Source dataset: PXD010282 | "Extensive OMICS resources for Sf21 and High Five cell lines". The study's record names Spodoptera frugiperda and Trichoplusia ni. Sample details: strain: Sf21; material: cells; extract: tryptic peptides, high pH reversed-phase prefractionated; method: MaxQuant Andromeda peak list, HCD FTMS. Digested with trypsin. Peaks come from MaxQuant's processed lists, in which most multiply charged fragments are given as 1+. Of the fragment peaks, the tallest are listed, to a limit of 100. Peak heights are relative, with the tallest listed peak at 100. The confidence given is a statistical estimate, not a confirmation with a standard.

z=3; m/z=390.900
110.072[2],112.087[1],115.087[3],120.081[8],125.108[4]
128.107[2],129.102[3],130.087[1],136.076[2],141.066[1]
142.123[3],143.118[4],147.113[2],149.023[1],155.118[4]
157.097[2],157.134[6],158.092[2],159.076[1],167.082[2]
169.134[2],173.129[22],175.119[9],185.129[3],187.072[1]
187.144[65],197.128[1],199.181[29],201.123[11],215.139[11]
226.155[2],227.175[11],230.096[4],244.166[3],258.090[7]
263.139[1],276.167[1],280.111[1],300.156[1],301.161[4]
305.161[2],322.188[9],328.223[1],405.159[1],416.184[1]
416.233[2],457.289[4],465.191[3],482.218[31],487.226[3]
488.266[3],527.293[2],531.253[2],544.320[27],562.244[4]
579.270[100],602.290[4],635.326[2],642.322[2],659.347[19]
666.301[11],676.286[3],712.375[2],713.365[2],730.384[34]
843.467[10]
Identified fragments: 147.113 y1 | 244.166 y2 | 457.289 y4 | 544.320 y5 | 659.347 y6 | 730.384 y7 | 843.467 y8 | 215.139 b2 | 328.223 b3 | 129.102 y1-H2O | 130.087 y1-NH3 | 226.155 y2-H2O | 527.293 y5-NH3 | 642.322 y6-NH3 | 712.375 y7-H2O | 197.128 b2-H2O | 187.144 a2 | 300.156 LAD internal | 301.161 SGR internal | 112.087 imm R-NH3
Possible identities:
- TLLLADSGRPK, 0.99
PTMs: none
Elemental formula: C51H91N15O16
Cleavages seen: 8 of 10
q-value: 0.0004
Precursor neutral mass: 1169.678 Da